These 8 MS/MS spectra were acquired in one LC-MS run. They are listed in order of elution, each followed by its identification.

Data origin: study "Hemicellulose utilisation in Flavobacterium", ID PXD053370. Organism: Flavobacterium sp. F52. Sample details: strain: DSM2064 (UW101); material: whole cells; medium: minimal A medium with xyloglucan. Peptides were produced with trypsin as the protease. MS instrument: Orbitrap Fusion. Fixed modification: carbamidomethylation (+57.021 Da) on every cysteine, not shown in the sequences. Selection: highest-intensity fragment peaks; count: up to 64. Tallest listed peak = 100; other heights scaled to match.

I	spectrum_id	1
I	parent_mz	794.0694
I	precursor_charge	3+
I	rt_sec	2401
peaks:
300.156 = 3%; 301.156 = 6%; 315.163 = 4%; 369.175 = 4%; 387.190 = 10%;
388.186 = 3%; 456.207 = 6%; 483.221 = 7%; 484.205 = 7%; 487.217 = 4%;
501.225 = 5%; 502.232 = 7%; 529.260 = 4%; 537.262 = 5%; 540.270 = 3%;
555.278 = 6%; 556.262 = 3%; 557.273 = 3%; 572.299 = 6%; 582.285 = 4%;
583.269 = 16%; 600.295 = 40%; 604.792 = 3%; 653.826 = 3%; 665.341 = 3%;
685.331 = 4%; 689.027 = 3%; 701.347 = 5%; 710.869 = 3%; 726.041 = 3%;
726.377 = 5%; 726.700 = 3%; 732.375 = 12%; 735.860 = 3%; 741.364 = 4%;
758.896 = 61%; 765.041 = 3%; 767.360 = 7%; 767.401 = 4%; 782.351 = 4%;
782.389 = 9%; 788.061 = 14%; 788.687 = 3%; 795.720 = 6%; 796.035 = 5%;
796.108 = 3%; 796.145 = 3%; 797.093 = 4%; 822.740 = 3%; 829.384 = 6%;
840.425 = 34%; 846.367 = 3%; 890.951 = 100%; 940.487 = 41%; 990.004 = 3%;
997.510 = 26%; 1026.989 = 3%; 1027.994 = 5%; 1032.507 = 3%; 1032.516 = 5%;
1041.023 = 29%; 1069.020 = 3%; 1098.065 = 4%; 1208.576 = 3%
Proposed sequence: ADLSNVTYPIVAGHITFNEYR (highly likely, 90%)
Elemental formula: C108H162N28O33 | Intensity explained: 72% | Cleavages seen: 9 of 20 | Residues whose order the peaks leave open: A1-L3, P9-I10, V11-G13, H14-I15, T16-R21
Ion assignments:
890.951: y15^2+
758.896: y13^2+
940.487: y16^2+
600.295: b6
840.425: y14^2+
1041.023: y18^2+
997.510: y17^2+
583.269: b6-NH3
788.061: precursor-H2O^3+
387.190: b4
484.205: b5-NH3
483.221: b5-H2O
572.299: a6
829.384: y6
701.347: b7
501.225: b5
1032.516: y18-NH3^2+
369.175: b4-H2O
315.163: internal LSN
767.401: b15-H2O^2+
582.285: b6-H2O
540.270: y8^2+
300.156: b3
710.869: b14-H2O^2+
653.826: y11^2+

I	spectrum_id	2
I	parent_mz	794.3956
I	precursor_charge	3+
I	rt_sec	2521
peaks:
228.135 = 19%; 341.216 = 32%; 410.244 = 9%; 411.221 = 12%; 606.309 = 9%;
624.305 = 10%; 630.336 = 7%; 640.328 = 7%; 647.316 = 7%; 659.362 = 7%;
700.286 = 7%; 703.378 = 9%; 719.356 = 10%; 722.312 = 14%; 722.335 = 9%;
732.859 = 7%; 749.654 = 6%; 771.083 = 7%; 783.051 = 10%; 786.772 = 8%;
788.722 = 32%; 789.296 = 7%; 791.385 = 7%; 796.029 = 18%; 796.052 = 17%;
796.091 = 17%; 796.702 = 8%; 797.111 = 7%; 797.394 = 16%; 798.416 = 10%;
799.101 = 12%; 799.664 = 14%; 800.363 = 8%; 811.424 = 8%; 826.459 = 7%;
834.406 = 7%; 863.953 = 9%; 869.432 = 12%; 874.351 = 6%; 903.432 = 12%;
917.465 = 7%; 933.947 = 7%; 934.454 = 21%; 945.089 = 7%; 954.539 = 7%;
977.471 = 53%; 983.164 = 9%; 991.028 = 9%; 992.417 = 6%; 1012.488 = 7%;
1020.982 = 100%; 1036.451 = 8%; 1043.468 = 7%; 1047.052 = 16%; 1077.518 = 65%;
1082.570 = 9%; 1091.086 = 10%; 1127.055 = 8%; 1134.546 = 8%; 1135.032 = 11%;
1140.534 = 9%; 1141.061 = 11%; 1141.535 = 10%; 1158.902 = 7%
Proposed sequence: LNISSEFNLFQGHDLENLYK (highly likely, 90%)
Elemental formula: C108H161N27O34 | Intensity explained: 43% | Cleavages seen: 7 of 19 | Residues whose order the peaks leave open: N8-K20
Ion assignments:
1020.982: y17^2+
1077.518: y18^2+
977.471: y16^2+
788.722: precursor-NH3^3+
341.216: b3
228.135: b2
869.432: y14^2+
411.221: b4-NH3
410.244: b4-H2O
1134.546: y19^2+
1012.488: y17-NH3^2+
791.385: b7
933.947: y15^2+

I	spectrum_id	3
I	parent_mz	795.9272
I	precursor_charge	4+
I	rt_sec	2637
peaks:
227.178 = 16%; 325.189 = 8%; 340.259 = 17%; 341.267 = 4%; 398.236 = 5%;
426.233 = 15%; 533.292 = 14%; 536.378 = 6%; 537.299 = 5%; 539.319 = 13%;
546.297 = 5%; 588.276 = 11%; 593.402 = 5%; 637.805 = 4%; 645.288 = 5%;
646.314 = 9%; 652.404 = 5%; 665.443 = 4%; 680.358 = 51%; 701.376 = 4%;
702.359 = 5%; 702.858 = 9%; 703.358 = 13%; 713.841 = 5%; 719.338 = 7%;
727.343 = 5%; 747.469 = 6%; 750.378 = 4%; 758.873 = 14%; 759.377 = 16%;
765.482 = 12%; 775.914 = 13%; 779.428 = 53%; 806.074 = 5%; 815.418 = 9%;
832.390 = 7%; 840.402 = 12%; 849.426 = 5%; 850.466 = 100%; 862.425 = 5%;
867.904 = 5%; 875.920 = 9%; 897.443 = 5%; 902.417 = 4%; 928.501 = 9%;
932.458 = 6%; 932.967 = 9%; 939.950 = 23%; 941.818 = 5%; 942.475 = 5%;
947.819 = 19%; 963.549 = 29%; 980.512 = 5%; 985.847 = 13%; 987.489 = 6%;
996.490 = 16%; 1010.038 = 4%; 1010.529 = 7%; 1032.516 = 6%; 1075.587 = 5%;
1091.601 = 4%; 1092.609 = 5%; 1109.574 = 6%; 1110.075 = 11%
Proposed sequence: IILPVGATPTDYNKFPQYAQIAVFDIASK (almost certain, 99%)
Elemental formula: C150H230N34O42 | Intensity explained: 60% | Cleavages seen: 14 of 28 | Residues whose order the peaks leave open: P4-V5, A7-T8, P9-F15, P16-Q17, D25-K29
Ion assignments:
850.466: y8
779.428: y7
680.358: y6
963.549: y9
947.819: y26^3+
340.259: b3
227.178: b2
426.233: internal PVGAT
533.292: y5
775.914: y14^2+
765.482: b8
588.276: internal PQYAQ
1110.075: b20^2+ M+1
928.501: b17^2+
325.189: internal PVGA
719.338: internal PTDYNK
747.469: b8-H2O
1109.574: b20^2+
536.378: b5
1092.609: y10 M+1
806.074: y21^3+
537.299: y10-H2O^2+
593.402: b6
1091.601: y10
1010.038: b18^2+

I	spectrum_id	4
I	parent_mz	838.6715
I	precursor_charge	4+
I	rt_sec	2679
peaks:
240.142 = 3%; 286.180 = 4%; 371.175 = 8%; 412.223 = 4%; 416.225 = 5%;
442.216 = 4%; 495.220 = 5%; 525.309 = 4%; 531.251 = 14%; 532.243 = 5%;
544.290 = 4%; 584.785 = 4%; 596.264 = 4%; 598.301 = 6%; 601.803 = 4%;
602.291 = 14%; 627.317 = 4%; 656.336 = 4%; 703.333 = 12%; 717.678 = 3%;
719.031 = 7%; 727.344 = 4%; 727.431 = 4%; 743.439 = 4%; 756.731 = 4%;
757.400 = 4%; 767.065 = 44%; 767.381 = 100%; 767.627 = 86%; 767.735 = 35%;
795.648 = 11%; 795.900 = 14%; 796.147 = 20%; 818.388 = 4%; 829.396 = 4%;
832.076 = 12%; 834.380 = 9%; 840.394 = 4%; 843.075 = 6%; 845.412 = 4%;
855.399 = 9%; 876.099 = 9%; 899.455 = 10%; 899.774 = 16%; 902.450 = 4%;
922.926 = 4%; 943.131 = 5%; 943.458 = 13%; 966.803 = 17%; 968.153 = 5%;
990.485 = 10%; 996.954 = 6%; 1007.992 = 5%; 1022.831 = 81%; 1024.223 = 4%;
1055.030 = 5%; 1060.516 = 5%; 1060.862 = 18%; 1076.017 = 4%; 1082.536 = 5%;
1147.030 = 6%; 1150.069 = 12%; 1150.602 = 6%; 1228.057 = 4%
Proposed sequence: TALPAAMAVEVFHNFSLVHDDIMDDAPLRR (highly likely, 90%)
Elemental formula: C148H231N41O44S2 | Intensity explained: 54% | Cleavages seen: 9 of 29 | Residues whose order the peaks leave open: T1-A2, A8-F12, H13-V18, H19-D24, D25-R30
Ion assignments:
767.381: y27^4+
767.627: y27^4+ M+1
1022.831: y27^3+
796.147: y28^4+ M+2
966.803: y25^3+
795.900: y28^4+ M+1
943.458: y24^3+ M+1
795.648: y28^4+
990.485: y26^3+
899.455: y23^3+
371.175: internal PAAM
943.131: y24^3+
1060.516: y28^3+
525.309: b6
727.431: y6
286.180: b3
656.336: b7
727.344: y12^2+
1076.017: y18^2+
717.678: y18^3+

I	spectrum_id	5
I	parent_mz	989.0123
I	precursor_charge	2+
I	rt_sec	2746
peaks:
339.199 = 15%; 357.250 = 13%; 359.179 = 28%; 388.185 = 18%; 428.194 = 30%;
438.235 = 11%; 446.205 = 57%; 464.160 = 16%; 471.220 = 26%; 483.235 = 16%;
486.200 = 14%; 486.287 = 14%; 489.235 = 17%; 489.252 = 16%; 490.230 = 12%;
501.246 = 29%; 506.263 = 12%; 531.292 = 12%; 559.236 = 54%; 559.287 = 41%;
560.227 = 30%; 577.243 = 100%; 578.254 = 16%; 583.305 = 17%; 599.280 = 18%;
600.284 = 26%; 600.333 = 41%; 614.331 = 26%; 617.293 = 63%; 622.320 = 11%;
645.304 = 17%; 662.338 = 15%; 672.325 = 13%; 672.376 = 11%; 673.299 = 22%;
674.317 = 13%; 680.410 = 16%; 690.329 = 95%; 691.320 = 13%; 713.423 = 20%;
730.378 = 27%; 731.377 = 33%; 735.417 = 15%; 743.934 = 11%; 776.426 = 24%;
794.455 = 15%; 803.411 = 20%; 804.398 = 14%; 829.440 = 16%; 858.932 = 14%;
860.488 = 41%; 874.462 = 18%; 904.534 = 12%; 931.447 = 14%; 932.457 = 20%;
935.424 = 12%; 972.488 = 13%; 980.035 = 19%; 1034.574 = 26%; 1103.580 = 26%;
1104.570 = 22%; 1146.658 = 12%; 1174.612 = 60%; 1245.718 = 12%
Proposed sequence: MINSMLLANEFINELPK (almost certain, 99%)
Elemental formula: C88H145N21O26S2 | Intensity explained: 48% | Cleavages seen: 11 of 16 | Residues whose order the peaks leave open: M1-N3, N9-E10, L15-K17
Ion assignments:
577.243: b5
690.329: b6
1174.612: y10
446.205: b4
559.236: b5-H2O
860.488: y7
600.333: y5
560.227: b5-NH3
428.194: b4-H2O
359.179: b3
1103.580: y9
673.299: b6-NH3
713.423: y6
803.411: b7
874.462: b8
583.305: y5-NH3
662.338: a6
486.287: y4
672.325: b6-H2O
357.250: y3
972.488: y8-NH3

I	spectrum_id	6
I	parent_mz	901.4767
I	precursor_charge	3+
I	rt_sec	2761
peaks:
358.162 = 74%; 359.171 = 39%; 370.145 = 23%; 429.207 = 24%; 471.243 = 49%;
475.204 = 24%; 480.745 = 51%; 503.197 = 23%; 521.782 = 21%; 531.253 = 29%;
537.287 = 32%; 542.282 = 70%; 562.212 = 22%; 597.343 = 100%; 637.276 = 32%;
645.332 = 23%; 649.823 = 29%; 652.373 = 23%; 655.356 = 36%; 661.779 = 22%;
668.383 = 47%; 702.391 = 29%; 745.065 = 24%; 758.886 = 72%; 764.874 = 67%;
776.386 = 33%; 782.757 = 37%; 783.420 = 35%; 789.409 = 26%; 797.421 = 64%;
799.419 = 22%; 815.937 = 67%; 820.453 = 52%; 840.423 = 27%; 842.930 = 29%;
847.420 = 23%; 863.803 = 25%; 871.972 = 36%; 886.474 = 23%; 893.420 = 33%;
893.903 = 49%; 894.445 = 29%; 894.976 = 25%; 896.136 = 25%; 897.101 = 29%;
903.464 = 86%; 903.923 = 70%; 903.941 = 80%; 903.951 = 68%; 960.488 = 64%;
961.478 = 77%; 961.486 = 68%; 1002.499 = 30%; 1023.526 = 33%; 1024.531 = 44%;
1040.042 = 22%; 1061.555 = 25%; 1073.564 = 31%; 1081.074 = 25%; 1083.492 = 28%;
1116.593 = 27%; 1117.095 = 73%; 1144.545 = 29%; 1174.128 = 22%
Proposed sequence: DEIIAIYNKPLMDLLYEAATIHR (highly likely, 90%)
Elemental formula: C123H196N30O36S | Intensity explained: 35% | Cleavages seen: 10 of 22 | Residues whose order the peaks leave open: D1-I3, Y7-D13, A19-R23
Ion assignments:
597.343: y5
358.162: b3
758.886: b13^2+
542.282: b5
961.486: y8 M+1
797.421: y7
960.488: y8
480.745: y8^2+
471.243: b4
668.383: y6
1024.531: y17^2+
655.356: b6
871.972: b15^2+
537.287: y9^2+
1073.564: y9
1116.593: y19^2+
1081.074: y18^2+
521.782: b9-H2O^2+

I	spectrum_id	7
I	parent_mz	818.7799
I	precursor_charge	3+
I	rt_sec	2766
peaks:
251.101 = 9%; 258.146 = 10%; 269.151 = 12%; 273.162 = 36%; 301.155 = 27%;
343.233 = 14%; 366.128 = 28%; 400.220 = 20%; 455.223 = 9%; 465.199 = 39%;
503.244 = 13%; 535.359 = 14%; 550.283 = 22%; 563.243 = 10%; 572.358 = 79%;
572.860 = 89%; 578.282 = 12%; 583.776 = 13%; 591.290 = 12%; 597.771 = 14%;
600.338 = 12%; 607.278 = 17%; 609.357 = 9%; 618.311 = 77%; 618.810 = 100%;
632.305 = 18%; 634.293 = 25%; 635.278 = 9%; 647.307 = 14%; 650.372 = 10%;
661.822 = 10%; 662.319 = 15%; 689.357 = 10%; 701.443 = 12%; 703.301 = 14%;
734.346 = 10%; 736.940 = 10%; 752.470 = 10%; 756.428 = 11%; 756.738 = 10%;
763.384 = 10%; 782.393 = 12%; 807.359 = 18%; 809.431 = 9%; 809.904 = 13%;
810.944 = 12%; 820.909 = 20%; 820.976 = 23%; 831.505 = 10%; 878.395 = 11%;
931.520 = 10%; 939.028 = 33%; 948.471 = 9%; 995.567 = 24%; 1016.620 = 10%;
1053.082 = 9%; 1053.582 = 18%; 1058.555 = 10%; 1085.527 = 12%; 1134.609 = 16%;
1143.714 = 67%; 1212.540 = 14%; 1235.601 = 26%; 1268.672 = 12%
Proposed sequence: VSYDIGNAYQTVPGILLDFLKK (highly likely, 90%)
Elemental formula: C115H180N26O33 | Intensity explained: 37% | Cleavages seen: 7 of 21 | Residues whose order the peaks leave open: V1-S2, G6-T11, P13-D18, F19-K22
Ion assignments:
572.860: y10^2+ M+1
572.358: y10^2+
1143.714: y10
465.199: b4
939.028: y17^2+
366.128: internal SYD
995.567: y18^2+
550.283: a5
1053.582: y19^2+ M+1
1134.609: y20^2+
535.359: y4
1212.540: b11
578.282: b5
609.357: internal PGILLD
1053.082: y19^2+

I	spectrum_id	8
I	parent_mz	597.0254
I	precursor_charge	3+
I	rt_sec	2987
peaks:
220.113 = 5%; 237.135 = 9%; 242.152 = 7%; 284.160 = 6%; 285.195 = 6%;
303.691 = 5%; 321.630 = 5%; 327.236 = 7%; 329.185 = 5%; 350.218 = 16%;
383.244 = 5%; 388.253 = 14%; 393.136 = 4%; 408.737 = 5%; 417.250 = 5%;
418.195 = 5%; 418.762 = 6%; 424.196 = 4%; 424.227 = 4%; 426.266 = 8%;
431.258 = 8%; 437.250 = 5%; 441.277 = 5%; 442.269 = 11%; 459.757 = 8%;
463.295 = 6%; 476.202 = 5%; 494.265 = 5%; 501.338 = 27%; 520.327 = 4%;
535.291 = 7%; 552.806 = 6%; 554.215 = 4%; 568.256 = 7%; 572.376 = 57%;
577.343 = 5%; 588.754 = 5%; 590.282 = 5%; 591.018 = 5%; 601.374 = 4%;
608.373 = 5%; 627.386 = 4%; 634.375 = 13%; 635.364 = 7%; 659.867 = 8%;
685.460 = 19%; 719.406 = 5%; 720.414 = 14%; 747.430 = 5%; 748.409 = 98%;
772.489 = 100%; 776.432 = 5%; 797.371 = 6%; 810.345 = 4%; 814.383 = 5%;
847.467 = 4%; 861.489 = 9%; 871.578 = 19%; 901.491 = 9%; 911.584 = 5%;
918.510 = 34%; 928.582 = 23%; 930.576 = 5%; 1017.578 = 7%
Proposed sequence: VHIIGGGNLGVSIALGIAK (almost certain, 99%)
Elemental formula: C81H141N23O22 | Intensity explained: 70% | Cleavages seen: 14 of 18 | Residues whose order the peaks leave open: V1-H2, G16-K19
Ion assignments:
772.489: y8
748.409: b8
572.376: y6
918.510: b10
501.338: y5
928.582: y10
871.578: y9
685.460: y7
350.218: b3
720.414: a8
388.253: y4
634.375: b7
237.135: b2
861.489: b9
901.491: b10-NH3
431.258: b9^2+
459.757: b10^2+
1017.578: b11
552.806: b12^2+
463.295: b4
577.343: b6
591.018: precursor-H2O^3+
520.327: b5